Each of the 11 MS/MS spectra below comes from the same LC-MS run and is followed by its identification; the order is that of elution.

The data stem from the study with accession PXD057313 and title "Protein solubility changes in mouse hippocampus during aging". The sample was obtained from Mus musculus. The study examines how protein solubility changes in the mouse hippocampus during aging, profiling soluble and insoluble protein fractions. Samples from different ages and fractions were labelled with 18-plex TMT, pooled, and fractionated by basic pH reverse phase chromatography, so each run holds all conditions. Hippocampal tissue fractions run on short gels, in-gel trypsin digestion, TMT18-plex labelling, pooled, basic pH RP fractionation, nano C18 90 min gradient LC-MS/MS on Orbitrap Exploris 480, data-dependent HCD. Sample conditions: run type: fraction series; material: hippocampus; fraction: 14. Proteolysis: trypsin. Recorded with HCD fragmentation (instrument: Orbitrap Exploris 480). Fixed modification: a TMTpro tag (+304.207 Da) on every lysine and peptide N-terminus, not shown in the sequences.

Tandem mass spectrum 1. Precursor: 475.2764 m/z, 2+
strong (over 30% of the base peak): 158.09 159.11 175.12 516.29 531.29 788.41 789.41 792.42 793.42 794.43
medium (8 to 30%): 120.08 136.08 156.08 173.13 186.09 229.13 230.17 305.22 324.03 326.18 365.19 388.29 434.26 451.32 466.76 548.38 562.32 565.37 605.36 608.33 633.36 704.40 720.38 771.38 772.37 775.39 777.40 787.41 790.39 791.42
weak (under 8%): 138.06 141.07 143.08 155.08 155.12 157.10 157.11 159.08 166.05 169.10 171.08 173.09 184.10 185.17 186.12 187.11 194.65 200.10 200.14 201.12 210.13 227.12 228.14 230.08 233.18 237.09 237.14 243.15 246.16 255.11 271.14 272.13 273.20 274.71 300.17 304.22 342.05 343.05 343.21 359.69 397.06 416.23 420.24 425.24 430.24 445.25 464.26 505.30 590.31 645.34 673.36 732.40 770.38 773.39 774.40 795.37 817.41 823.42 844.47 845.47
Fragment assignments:
175.12 y1 +R
246.16 y2 +A
445.25 y5 +GAA
516.29 y6 +A
434.26 b1 +E
505.30 b2 +A
562.32 b3 +G
633.36 b4 +A
704.40 b5 +A
157.11 y1-H2O
158.09 y1-NH3
229.13 y2-NH3
300.17 y3-NH3
605.36 a4
466.76 p-NH3++
200.10 int. AGA
271.14 int. AGAA
305.22 tag ion
Peptide call: EAGAAAR, highly likely
Cleavages seen: 6 of 6

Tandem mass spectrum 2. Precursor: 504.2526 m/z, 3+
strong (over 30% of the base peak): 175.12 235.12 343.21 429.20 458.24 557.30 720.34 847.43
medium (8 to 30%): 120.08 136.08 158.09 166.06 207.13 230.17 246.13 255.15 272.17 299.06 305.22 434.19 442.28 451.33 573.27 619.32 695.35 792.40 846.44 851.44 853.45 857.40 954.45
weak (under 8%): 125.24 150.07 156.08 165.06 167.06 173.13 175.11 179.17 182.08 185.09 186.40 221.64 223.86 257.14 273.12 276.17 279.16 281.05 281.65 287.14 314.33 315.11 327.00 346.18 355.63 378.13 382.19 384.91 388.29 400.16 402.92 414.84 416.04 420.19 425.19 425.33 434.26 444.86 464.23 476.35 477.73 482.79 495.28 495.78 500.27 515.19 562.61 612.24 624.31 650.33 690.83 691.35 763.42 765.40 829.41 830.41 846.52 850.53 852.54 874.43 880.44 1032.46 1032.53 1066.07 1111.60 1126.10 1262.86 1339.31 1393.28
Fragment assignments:
175.12 y1 +R
272.17 y2 +P
343.21 y3 +A
458.24 y4 +D
573.27 y5 +D
287.14 y5++
720.34 y6 +F
857.40 y7 +H
429.20 y7++
954.45 y8 +P
477.73 y8++
442.28 b1 +H
221.64 b1++
557.30 b2 +D
279.16 b2++
158.09 y1-NH3
255.15 y2-NH3
420.19 y7-H2O++
207.13 int. PH-CO
235.12 int. PH
378.13 int. FDD
382.19 int. PHF
400.16 int. HFD
515.19 int. HFDD
612.24 int. PHFDD
120.08 imm. F
305.22 tag ion
Peptide call: HDPHFDDAPR, almost certain
Cleavages seen: 9 of 9

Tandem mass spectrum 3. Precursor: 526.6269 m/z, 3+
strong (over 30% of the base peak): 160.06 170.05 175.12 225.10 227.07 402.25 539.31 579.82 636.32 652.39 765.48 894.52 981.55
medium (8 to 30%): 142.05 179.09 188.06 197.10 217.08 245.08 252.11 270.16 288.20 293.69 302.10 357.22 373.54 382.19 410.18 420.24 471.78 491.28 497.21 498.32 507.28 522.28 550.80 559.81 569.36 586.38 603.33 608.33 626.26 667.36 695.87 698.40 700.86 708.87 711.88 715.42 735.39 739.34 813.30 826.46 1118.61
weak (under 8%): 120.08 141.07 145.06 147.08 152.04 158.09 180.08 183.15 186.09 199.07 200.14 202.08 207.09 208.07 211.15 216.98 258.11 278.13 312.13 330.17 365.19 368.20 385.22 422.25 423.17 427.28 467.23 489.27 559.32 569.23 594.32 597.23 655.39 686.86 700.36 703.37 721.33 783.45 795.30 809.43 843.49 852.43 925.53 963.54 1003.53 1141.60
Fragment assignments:
175.12 y1 +R
586.38 y5
293.69 y5++
715.42 y6 +E
843.49 y7 +Q
422.25 y7++
471.78 y8++ +V
579.82 y10++ +SE
420.24 b1 +D
507.28 b2 +S
636.32 b3 +E
735.39 b4 +V
158.09 y1-NH3
427.28 y3-NH3
498.32 y4-NH3
569.36 y5-NH3
698.40 y6-NH3
826.46 y7-NH3
925.53 y8-NH3
1141.60 y10-NH3
489.27 b2-H2O
608.33 a3
Peptide call: DSEVQEAALRR, almost certain
Cleavages seen: 7 of 10

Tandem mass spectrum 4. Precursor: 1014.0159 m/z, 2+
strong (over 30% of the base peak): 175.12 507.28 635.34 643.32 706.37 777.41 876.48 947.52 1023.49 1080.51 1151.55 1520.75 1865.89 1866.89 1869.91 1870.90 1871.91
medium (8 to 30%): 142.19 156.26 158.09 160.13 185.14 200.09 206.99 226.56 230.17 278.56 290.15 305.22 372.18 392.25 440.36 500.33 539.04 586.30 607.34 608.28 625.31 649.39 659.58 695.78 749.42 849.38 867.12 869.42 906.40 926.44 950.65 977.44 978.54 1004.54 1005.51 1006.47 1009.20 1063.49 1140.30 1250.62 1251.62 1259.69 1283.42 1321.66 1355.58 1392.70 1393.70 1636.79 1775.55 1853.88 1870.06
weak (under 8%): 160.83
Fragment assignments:
175.12 y1 +R
290.15 y2 +D
586.30 y6
643.32 y7 +G
869.42 y9 +PE
926.44 y10 +G
1023.49 y11 +P
1080.51 y12 +G
1151.55 y13 +A
1250.62 y14 +V
1321.66 y15 +A
1392.70 y16 +A
1520.75 y18 +GA
392.25 b1 +S
507.28 b2 +D
635.34 b4 +GA
706.37 b5 +A
777.41 b6 +A
876.48 b7 +V
947.52 b8 +A
1004.54 b9 +G
158.09 y1-NH3
625.31 y7-H2O
1006.47 y11-NH3
1063.49 y12-NH3
607.34 a4
749.42 a6
305.22 tag ion
1251.62 y14 isotope
1393.70 y16 isotope
Peptide call: SDGAAAVAGPGPEGPAGADR, almost certain
Cleavages seen: 14 of 19

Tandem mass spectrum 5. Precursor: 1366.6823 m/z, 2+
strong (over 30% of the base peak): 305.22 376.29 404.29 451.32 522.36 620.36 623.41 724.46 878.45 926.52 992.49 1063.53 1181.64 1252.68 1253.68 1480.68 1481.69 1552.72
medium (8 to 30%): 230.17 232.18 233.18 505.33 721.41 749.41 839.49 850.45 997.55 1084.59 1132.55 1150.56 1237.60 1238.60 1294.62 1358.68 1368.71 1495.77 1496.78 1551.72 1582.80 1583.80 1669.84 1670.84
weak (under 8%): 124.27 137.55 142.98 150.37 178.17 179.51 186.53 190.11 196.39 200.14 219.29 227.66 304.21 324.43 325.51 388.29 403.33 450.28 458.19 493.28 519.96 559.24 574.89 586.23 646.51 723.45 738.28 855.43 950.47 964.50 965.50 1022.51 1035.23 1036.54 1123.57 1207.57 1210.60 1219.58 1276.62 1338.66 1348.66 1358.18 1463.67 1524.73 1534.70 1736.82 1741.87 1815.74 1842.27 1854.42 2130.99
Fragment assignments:
451.32 y1 +K
522.36 y2 +A
623.41 y3 +T
724.46 y4 +T
839.49 y5 +D
926.52 y6 +S
997.55 y7 +A
1084.59 y8 +S
1181.64 y9 +P
1252.68 y10 +A
1495.77 y13 +GAD
1582.80 y14 +S
1669.84 y15 +S
404.29 b1 +V
505.33 b2 +T
620.36 b3 +D
749.41 b4 +E
878.45 b5 +E
992.49 b6 +N
1063.53 b7 +A
1150.56 b8 +S
1237.60 b9 +S
1294.62 b10 +G
1480.68 b12 +AD
1551.72 b13 +A
1132.55 b8-H2O
1219.58 b9-H2O
1463.67 b12-NH3
1534.70 b13-NH3
376.29 a1
721.41 a4
850.45 a5
964.50 a6
458.19 int. PSASD
559.24 int. PSASDT
305.22 tag ion
965.50 a6 isotope
1238.60 b9 isotope
1253.68 y10 isotope
1481.69 b12 isotope
1496.78 y13 isotope
1552.72 b13 isotope
1583.80 y14 isotope
1670.84 y15 isotope
Peptide call: VTDEENASSGADAPSASDTTAK, almost certain
Cleavages seen: 20 of 21

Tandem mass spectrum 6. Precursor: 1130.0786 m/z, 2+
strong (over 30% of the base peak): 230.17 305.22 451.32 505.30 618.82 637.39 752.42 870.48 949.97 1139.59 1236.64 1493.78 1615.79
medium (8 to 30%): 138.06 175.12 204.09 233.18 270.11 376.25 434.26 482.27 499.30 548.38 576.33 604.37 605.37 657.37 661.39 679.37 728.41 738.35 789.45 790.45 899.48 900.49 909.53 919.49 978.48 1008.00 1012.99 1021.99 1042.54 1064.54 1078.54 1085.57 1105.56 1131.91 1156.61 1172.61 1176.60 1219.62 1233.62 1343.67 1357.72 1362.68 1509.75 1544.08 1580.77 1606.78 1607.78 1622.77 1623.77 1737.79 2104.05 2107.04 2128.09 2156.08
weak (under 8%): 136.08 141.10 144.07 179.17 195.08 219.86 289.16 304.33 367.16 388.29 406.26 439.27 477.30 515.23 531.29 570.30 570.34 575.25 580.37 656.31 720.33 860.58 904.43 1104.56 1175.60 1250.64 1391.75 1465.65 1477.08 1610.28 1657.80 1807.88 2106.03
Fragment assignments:
451.32 y1 +K
580.37 y2 +E
637.39 y3 +G
752.42 y4 +D
899.48 y5 +F
376.25 b1 +A
505.30 b2 +E
604.37 b3 +V
661.39 b4 +G
789.45 b5 +Q
1104.56 b8 +EGE
1175.60 b9 +A
1622.77 b13
1580.77 y12-H2O
900.49 b6-H2O
477.30 a2
305.22 tag ion
1623.77 b13 isotope
Peptide call: AEVGQEGEAGQFDGEK, almost certain
Cleavages seen: 12 of 15

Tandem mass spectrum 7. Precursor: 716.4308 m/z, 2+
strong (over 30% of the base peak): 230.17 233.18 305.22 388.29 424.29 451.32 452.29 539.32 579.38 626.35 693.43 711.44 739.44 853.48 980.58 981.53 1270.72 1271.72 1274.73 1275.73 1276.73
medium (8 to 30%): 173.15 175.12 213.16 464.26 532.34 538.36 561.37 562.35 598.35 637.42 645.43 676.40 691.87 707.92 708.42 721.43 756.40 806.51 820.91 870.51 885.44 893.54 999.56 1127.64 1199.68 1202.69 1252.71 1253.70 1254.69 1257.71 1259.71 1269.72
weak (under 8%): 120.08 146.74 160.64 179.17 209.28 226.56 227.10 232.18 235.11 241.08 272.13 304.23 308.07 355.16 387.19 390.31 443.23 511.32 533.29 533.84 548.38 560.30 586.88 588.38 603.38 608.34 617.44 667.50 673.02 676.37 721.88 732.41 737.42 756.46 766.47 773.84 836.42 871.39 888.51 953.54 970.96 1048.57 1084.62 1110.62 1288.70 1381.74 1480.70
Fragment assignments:
451.32 y1 +K
579.38 y2 +Q
693.43 y3 +N
806.51 y4 +L
893.54 y5 +S
980.58 y6 +S
452.29 b1 +F
539.32 b2 +S
626.35 b3 +S
739.44 b4 +L
853.48 b5 +N
981.53 b6 +Q
561.37 y2-H2O
562.35 y2-NH3
676.40 y3-NH3
608.34 b3-H2O
721.43 b4-H2O
424.29 a1
511.32 a2
598.35 a3
711.44 a4
953.54 a6
707.92 p-NH3++
443.23 int. SLNQ
120.08 imm. F
305.22 tag ion
708.42 p-NH3++ isotope
Peptide call: FSSLNQK, almost certain
Cleavages seen: 6 of 6

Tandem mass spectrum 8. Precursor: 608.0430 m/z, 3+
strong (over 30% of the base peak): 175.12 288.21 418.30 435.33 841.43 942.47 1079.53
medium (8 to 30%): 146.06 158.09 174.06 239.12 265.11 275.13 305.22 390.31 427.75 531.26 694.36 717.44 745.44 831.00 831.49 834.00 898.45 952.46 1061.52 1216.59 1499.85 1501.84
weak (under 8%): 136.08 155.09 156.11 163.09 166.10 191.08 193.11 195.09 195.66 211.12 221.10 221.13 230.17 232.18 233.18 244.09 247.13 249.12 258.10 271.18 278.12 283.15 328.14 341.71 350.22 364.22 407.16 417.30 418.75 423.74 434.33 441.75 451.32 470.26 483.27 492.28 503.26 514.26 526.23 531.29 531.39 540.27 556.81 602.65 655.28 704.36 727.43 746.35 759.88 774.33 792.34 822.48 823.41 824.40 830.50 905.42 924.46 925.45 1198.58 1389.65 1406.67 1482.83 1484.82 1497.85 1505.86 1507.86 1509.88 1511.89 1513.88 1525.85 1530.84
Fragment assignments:
175.12 y1 +R
503.26 y4 +NVD
746.35 y6 +NE
418.30 b1 +L
531.39 b2 +I
158.09 y1-NH3
390.31 a1
305.22 tag ion
Peptide call: LILKNENVDR, highly likely
Cleavages seen: 5 of 9

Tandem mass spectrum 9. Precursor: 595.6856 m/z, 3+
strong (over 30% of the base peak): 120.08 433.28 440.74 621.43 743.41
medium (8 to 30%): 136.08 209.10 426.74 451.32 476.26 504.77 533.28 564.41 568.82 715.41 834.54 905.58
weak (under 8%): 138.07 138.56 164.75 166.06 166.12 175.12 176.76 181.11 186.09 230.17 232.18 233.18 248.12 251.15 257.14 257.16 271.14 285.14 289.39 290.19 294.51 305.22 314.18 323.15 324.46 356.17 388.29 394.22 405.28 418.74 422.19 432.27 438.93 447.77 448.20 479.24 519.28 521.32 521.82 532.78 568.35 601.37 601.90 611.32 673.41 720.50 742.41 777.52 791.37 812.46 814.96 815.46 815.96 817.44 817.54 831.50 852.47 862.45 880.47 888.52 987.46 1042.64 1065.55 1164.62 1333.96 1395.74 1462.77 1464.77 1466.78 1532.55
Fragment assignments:
451.32 y1 +K
564.41 y2 +L
621.43 y3 +G
720.50 y4 +V
777.52 y5 +G
834.54 y6 +G
905.58 y7 +A
1042.64 y8 +H
521.82 y8++
433.28 b1 +Q
743.41 b3 +YF
880.47 b4 +H
440.74 b4++
476.26 b5++ +A
504.77 b6++ +G
1065.55 b7 +G
533.28 b7++
1164.62 b8 +V
611.32 b9++ +G
862.45 b4-H2O
405.28 a1
568.35 a2
715.41 a3
852.47 a4
181.11 int. HA-CO
186.09 int. AGG
209.10 int. HA
257.14 int. FH-CO
271.14 int. GGVG
285.14 int. FH
323.15 int. HAGG
356.17 int. FHA
448.20 int. YFH
120.08 imm. F
136.08 imm. Y
305.22 tag ion
Peptide call: QYFHAGGVGLK, almost certain
Cleavages seen: 9 of 10

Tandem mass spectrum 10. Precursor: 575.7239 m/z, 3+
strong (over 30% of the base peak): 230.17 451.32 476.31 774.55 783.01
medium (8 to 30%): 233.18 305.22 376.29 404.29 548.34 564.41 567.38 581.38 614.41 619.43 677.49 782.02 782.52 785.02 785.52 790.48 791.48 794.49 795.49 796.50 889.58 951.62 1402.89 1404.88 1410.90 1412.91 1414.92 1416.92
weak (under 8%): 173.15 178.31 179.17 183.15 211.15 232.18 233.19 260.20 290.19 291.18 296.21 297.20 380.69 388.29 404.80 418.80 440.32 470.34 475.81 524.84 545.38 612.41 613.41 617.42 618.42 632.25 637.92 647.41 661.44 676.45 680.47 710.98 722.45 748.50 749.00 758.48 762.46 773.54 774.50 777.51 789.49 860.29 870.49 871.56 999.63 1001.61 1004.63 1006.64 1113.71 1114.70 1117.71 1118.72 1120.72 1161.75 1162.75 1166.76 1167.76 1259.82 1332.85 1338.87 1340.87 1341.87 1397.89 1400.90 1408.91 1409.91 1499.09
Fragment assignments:
451.32 y1 +K
564.41 y2 +I
677.49 y3 +L
774.55 y4 +P
889.58 y5 +D
661.44 y6++ +K
404.29 b1 +V
418.80 b2++ +K
951.62 b3 +D
476.31 b3++
524.84 b4++ +P
1161.75 b5 +L
581.38 b5++
637.92 b6++ +I
871.56 y5-H2O
376.29 a1
758.48 int. KDPL
305.22 tag ion
1162.75 b5 isotope
Peptide call: VKDPLIK, almost certain
Cleavages seen: 6 of 6

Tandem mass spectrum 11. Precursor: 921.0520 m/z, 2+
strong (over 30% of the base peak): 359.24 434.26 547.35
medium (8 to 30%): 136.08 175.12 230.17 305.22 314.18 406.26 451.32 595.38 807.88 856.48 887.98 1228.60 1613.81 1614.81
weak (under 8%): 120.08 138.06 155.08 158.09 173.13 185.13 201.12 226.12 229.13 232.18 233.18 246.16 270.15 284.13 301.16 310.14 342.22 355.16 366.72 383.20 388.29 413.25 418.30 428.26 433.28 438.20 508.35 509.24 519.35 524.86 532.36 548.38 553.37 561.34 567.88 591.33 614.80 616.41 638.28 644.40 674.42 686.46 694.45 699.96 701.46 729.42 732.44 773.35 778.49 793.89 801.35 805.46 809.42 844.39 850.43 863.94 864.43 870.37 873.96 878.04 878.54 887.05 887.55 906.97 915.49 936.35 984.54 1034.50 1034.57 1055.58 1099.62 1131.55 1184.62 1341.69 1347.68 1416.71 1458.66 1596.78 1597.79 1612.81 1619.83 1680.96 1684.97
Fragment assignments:
451.32 y1 +K
694.45 y4 +SGV
433.28 b1 +Q
561.34 b2 +Q
674.42 b3 +L
805.46 b4 +M
1034.57 b6 +TQ
305.22 tag ion
Peptide call: QQLMTQISGVK, highly likely
Cleavages seen: 7 of 10